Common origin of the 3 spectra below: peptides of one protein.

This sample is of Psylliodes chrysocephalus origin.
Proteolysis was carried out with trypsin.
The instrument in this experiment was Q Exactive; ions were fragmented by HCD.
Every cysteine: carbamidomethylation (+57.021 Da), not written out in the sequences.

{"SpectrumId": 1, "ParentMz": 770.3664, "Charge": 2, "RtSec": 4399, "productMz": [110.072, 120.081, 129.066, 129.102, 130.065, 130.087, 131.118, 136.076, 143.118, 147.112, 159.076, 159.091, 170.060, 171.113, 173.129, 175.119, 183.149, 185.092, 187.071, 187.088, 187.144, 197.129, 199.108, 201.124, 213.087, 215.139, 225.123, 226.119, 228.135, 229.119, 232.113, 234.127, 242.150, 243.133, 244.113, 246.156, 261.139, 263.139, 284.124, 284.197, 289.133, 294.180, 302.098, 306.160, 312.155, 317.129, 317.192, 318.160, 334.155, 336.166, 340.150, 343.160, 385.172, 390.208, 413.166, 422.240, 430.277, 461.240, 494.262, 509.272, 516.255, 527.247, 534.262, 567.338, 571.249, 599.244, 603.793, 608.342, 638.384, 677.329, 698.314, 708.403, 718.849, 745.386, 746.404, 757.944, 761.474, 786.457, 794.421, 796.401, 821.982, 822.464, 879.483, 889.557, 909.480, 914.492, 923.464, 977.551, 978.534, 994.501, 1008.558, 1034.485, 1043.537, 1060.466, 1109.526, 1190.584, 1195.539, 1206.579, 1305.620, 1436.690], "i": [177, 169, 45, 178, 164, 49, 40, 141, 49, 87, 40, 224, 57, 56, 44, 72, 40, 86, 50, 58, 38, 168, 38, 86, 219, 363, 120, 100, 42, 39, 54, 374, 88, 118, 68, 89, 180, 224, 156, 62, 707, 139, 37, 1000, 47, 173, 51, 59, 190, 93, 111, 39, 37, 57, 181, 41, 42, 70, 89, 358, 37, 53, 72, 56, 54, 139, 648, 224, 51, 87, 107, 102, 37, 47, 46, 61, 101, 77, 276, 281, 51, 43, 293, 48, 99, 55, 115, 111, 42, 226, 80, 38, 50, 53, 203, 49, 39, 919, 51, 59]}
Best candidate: WFPDAEWVSQFK
Confidence: very strong
Other possibilities: nothing close
Identified fragments: 306.160 a2, 1206.579 y10, 603.793 y10++, 509.272 y4, 794.421 y6, 994.501 y8, 608.342 y5, 159.091 immonium W, 1109.526 y9, 334.155 b2, 413.166 internal PDAE, 129.102 y1-H2O, 120.081 immonium F, 284.124 internal PDA, 599.244 internal PDAEW, 294.180 y2, 923.464 y7, 698.314 internal PDAEWV, 677.329 y11++, 147.112 y1, 130.087 y1-NH3, 422.240 y3

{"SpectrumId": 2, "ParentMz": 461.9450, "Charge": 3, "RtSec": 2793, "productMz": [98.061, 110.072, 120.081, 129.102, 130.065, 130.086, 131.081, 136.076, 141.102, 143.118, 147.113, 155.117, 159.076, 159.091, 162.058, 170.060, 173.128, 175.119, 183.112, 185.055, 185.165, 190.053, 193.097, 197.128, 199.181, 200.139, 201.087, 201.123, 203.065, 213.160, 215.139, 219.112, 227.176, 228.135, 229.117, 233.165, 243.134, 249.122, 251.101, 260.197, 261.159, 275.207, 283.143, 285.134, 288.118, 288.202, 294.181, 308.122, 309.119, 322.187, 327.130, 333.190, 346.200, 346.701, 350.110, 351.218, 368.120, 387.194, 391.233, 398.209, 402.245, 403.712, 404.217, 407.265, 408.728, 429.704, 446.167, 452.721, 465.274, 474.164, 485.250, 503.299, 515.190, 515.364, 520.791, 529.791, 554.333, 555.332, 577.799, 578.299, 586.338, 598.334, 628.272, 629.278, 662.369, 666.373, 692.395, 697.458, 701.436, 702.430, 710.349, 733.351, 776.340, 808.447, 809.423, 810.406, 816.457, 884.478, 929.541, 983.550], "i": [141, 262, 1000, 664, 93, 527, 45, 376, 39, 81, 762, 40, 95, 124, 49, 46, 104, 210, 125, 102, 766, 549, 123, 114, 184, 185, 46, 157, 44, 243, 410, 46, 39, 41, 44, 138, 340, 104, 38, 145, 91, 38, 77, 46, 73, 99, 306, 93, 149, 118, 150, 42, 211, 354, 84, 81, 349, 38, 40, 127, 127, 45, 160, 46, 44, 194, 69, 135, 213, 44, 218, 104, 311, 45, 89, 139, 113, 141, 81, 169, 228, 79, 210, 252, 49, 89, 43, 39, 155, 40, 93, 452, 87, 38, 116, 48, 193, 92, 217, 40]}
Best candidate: LVLELDGELVKR
Confidence: very strong
Other possibilities: nothing close
Identified fragments: 185.165 a2, 213.160 b2, 586.338 y10++, 929.541 y8, 465.274 y8++, 175.119 y1, 816.457 y7, 701.436 y6, 529.791 y9++, 520.791 y9-H2O++, 351.218 y6++, 515.364 y4, 408.728 y7++

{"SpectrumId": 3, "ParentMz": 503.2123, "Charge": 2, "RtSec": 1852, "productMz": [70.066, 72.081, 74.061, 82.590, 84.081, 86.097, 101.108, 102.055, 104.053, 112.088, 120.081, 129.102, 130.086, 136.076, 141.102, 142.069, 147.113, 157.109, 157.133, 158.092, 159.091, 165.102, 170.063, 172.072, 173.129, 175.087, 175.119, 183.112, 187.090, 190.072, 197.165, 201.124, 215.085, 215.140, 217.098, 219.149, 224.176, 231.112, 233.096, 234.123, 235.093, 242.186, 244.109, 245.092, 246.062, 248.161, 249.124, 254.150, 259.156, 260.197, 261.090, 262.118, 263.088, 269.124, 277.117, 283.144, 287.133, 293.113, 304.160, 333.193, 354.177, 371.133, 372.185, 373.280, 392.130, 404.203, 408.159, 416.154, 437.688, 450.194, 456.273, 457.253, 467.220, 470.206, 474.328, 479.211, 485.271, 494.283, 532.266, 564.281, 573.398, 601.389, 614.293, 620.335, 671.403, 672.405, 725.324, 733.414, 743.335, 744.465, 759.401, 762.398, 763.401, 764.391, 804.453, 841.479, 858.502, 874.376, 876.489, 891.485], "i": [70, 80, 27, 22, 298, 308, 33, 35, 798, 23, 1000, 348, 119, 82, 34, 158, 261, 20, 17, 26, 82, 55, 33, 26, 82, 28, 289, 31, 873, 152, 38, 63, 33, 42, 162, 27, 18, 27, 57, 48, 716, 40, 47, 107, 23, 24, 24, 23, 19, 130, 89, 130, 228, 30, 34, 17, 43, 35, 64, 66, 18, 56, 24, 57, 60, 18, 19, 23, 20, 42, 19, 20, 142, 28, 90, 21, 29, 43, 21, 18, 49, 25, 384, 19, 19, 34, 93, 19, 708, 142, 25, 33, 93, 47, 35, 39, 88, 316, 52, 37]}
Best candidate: MMEFYER
Confidence: very strong
Other possibilities: nothing close
Identified fragments: 120.081 immonium F, 104.053 immonium M, 235.093 a2, 743.335 y5, 614.293 y4, 874.376 y6, 175.119 y1, 263.088 b2, 467.220 y3, 725.324 y5-H2O, 261.090 internal ME, 136.076 immonium Y, 304.160 y2, 392.130 b3, 233.096 internal ME-CO, 287.133 y2-NH3, 450.194 y3-NH3, 293.113 internal YE, 102.055 immonium E, 277.117 internal EF, 158.092 y1-NH3, 249.124 internal EF-CO, 112.088 immonium R-NH3, 157.109 y1-H2O, 437.688 y6++, 408.159 internal MEF
Apparently also in the isolation window: FNGNVTLIK, charge 2, m/z 503.29; its peaks: 147.113 y1, 260.197 y2, 262.118 b2, 373.280 y3, 474.328 y4, 573.398 y5, 744.465 y7, 858.502 y8

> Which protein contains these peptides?
Complex I-49kD (PSYICH_LOCUS192, A0A9P0CHT5).

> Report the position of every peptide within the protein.
WFPDAEWVSQFK (39-50), LVLELDGELVKR (99-110), MMEFYER (212-218).

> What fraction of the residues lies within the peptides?
The covered part amounts to 31 of 465 residues (7%).